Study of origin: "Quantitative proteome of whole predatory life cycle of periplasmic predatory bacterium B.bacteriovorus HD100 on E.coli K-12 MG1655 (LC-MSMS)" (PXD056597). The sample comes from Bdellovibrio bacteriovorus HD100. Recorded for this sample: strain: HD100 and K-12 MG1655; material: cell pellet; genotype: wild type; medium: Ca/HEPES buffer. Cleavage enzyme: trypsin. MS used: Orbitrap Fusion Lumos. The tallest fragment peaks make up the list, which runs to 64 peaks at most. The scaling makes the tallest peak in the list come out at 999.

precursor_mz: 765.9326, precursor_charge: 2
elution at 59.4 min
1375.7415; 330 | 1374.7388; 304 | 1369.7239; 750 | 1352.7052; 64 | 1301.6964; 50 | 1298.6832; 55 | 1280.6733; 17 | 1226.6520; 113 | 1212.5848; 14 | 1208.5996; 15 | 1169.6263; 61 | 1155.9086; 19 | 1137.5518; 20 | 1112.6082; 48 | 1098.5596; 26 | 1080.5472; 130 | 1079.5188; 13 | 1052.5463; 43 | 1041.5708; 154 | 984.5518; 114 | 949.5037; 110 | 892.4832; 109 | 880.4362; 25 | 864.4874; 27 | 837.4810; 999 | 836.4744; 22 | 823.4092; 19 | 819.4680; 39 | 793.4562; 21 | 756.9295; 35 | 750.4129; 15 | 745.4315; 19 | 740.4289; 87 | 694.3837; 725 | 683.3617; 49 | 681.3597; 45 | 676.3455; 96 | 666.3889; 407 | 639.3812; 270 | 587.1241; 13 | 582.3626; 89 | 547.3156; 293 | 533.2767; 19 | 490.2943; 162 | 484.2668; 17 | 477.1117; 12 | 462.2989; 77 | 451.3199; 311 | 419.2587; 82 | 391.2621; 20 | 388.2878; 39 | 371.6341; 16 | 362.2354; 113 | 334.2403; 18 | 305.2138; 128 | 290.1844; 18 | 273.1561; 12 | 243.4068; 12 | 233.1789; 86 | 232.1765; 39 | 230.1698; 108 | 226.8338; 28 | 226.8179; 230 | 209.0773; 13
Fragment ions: {"305.2138": "tag ion", "334.2403": "a1", "362.2354": "b1", "391.2621": "a2", "419.2587": "b2", "451.3199": "y1", "462.2989": "a3", "484.2668": "y6-17^2+", "490.2943": "b3", "547.3156": "b4", "582.3626": "y2", "639.3812": "y3", "666.3889": "a5", "694.3837": "b5", "740.4289": "y4", "756.9295": "p-18^2+", "819.4680": "y5-18", "837.4810": "y5", "864.4874": "a7", "892.4832": "b7", "949.5037": "b8", "984.5518": "y6", "1041.5708": "y7", "1052.5463": "a9", "1080.5472": "b9", "1112.6082": "y8", "1169.6263": "y9"}
Top hit: (tmtpro)-GGAGFPTGMK(tmtpro) (near certain)
Modifications: a TMTpro tag on the N-terminus and a TMTpro tag on K10
Precursor error: -1.0 ppm
Explained intensity: 63%
Source protein: NADH-quinone oxidoreductase subunit F (nuoF, Q6MIR7)
Location: 55-64
Observed mass: 1529.851 Da